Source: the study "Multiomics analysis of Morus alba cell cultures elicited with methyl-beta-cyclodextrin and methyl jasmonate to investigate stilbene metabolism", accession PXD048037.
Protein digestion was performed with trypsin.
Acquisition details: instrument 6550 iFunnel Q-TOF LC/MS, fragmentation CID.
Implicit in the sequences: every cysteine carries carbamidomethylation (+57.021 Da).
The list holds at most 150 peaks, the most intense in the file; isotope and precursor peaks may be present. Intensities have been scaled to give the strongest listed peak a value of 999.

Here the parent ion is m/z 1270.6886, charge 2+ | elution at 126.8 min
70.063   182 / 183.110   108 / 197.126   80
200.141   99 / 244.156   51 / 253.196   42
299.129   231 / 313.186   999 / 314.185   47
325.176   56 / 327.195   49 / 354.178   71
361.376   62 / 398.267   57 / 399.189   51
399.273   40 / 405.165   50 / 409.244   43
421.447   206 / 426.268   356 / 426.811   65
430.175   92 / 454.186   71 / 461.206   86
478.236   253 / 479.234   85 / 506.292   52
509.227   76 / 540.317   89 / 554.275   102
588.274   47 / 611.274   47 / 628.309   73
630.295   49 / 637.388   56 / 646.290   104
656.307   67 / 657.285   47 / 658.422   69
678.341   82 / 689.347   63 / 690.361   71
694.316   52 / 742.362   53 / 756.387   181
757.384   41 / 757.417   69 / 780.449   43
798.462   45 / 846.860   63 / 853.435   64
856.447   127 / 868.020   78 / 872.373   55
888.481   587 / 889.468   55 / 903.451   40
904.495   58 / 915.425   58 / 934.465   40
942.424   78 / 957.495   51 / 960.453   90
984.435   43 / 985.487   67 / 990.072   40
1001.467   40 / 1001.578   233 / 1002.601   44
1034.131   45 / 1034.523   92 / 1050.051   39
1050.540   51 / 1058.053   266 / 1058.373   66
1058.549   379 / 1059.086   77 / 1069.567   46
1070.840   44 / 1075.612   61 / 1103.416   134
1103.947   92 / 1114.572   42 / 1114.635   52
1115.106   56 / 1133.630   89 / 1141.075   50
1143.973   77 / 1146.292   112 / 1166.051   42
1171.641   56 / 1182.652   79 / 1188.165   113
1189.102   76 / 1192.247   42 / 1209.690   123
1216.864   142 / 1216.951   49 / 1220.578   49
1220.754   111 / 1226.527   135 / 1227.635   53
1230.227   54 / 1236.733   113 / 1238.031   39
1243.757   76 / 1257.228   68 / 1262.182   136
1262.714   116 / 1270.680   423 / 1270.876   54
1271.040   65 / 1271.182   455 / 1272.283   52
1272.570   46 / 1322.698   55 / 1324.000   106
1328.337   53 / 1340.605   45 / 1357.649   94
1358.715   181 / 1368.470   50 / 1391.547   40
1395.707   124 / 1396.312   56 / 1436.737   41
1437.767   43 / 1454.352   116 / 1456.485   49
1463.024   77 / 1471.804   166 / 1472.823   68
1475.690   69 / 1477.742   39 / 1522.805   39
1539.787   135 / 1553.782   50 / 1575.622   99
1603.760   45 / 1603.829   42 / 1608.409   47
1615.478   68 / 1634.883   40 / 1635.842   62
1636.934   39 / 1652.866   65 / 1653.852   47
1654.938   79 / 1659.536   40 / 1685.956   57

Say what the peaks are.
y4: 478.236
y6 +SI: 678.341
y8 +PI: 888.481
y9 +L: 1001.578
y10 +L: 1114.635
y12 +DE: 1358.715
y13 +L: 1471.804
y15 +TI: 1685.956
y19(2+): 1058.053
y21(2+) +NI: 1171.641
b3 +VVN: 313.186
b4 +I: 426.268
b10: 1069.567
b11 +L: 1182.652
b14 +DEL: 1539.787
b15 +L: 1652.866
y4-NH3: 461.206
b4-NH3: 409.244
b5-NH3: 506.292
b14-NH3: 1522.805
b15-H2O: 1634.883
b15-NH3: 1635.842
prec-NH3(2+): 1262.182
prec(2+): 1270.680
int(PNSM): 430.175
immonium P: 70.063
y19(2+) isotope: 1058.549
prec(2+) isotope: 1271.182

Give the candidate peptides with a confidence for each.
VVNIPNSMTILDELLPISIEMAK - firm

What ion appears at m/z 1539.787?
At m/z 1539.787 the ion is b14, which denotes the first 14 residues (VVNIPNSMTILDEL), charge 1+.

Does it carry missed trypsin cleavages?
The peptide contains none.